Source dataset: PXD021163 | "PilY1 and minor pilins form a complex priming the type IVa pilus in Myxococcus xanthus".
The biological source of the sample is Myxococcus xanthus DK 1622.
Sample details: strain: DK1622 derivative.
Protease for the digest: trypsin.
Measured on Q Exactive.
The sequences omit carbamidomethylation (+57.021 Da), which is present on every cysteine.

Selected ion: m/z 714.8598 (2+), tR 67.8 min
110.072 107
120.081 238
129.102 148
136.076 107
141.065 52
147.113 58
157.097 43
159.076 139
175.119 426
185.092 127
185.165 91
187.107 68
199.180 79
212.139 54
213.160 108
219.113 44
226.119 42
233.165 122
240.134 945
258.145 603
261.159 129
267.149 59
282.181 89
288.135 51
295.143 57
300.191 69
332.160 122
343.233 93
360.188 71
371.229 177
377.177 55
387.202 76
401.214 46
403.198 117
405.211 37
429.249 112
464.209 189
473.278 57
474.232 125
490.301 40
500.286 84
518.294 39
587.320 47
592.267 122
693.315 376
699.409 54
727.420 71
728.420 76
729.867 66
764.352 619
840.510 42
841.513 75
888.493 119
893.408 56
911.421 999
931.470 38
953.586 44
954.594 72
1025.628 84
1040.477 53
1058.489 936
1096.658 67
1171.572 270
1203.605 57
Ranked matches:
1) ASVLFFATQSSDR, 99%
Modified residues: none
Chemical formula: C63H97N17O21
Precursor error: +0.4 ppm
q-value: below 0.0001
Protein's organism: Myxococcus xanthus
Precursor neutral mass: 1427.705 Da
Stretches of unproven order: A1-S2, S11-D12
Matched peaks: 175.119 = y1+, 377.177 = y3+, 464.209 = y4+, 592.267 = y5+, 693.315 = y6+, 764.352 = y7+, 911.421 = y8+, 1058.489 = y9+, 1171.572 = y10+, 159.076 = b2+, 258.145 = b3+, 371.229 = b4+, 518.294 = b5+, 893.408 = y8-H2O+, 1040.477 = y9-H2O+, 141.065 = b2-H2O+, 240.134 = b3-H2O+, 500.286 = b5-H2O+, 343.233 = a4+, 490.301 = a5+, 185.165 = int. VL-CO, 187.107 = int. SV, 213.160 = int. VL, 219.113 = int. FA, 233.165 = int. LF-CO, 261.159 = int. LF, 267.149 = int. FF-CO, 282.181 = int. SVL-H2O, 295.143 = int. FF, 300.191 = int. SVL, 120.081 = imm(F)